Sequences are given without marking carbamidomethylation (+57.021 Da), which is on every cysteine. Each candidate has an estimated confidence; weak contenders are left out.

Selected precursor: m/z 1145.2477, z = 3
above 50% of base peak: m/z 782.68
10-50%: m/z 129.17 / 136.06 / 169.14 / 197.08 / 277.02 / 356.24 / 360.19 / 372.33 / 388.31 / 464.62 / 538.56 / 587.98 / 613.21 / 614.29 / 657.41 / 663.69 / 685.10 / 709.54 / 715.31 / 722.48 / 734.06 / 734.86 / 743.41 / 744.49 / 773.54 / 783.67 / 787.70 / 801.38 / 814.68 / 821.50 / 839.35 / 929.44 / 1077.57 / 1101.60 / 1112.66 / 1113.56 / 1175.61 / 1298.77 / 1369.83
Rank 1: ATKSPEEGAETPVYLALLPPGAEGPHGQFVQDK
Estimated confidence: 0.90
Molecular formula: C154H237N39O50 | Matched intensity: 46% | Measured neutral mass: 3432.721 Da | Order not fixed by the main ion series: A1-S4, P5-E7, G8-T11, P12-L15, A16-L17, G21-E23, G24-H26, G27-K33
Fragment assignments: {"129.17": "y1-H2O", "136.06": "Imm-Y", "372.33": "b7(2+) or y3-H2O", "388.31": "b4", "734.06": "y14(2+)", "743.41": "b7", "744.49": "b7 13C", "782.68": "y15(2+)", "787.70": "b15(2+)", "821.50": "y7", "839.35": "y16(2+)", "1101.60": "b11", "1112.66": "y10", "1113.56": "y10 13C", "1369.83": "y13"}

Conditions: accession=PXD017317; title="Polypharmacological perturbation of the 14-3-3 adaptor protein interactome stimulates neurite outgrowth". The sample analysed here came from Rattus norvegicus. Protein digestion was performed with trypsin. Note that the instrument was Orbitrap Fusion. Fragment m/z values are accurate only to about 0.5.